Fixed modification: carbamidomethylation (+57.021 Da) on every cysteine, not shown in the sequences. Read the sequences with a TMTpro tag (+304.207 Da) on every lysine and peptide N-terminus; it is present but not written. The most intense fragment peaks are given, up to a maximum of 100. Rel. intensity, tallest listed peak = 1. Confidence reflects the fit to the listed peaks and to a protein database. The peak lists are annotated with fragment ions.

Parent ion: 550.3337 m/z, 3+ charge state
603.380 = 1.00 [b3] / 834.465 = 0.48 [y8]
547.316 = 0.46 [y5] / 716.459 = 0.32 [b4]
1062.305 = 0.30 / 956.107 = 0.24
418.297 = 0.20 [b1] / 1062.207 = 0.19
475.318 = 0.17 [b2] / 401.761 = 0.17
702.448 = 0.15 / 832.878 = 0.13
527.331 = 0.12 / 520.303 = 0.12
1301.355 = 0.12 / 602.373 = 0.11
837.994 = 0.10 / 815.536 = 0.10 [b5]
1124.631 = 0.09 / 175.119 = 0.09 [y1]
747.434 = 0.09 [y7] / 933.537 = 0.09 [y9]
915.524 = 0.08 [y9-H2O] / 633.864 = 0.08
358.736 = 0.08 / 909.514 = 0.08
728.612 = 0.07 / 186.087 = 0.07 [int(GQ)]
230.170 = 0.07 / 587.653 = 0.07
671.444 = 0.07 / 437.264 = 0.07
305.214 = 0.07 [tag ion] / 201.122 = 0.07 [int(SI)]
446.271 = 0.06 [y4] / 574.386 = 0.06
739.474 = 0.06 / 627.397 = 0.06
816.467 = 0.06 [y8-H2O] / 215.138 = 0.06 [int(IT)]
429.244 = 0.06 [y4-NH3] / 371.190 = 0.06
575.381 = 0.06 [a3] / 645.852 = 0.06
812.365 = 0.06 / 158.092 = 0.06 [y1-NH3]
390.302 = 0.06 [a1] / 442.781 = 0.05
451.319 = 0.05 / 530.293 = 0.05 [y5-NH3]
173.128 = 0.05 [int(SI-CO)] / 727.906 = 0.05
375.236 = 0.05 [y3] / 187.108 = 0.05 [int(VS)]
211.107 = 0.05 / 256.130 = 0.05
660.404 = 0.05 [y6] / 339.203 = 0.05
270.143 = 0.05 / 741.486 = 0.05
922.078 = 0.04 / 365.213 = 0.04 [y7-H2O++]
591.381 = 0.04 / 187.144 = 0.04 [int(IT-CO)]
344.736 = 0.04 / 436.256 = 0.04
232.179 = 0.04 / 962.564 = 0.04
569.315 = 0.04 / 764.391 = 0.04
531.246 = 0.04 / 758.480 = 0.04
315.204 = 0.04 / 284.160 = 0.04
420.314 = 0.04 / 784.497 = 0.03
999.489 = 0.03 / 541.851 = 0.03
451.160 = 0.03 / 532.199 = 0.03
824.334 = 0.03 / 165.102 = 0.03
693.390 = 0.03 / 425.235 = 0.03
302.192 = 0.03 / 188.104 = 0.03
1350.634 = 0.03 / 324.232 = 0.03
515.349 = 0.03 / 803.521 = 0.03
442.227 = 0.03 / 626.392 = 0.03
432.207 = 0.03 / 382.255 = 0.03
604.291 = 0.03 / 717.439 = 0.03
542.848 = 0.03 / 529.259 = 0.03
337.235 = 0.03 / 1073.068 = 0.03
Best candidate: IGQIVSSITASLR
Conf.: 99%
PTMs: only the fixed ones; Monoisotopic mass: 1647.9844 Da; Mass error: -3.1 ppm; Explained intensity: 48%; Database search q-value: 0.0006; Measured neutral mass: 1647.979 Da; Residues the ladder does not order: S11-L12

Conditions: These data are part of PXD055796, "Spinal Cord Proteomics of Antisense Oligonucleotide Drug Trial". The sample comes from Homo sapiens. Sample details: run type: fraction series; material: spinal cord tissue; extract: high-pH reversed-phase peptide fraction; fraction: 56. Proteins were subjected to digestion with trypsin. Peptides were fragmented with HCD and the spectra were recorded on Orbitrap Astral.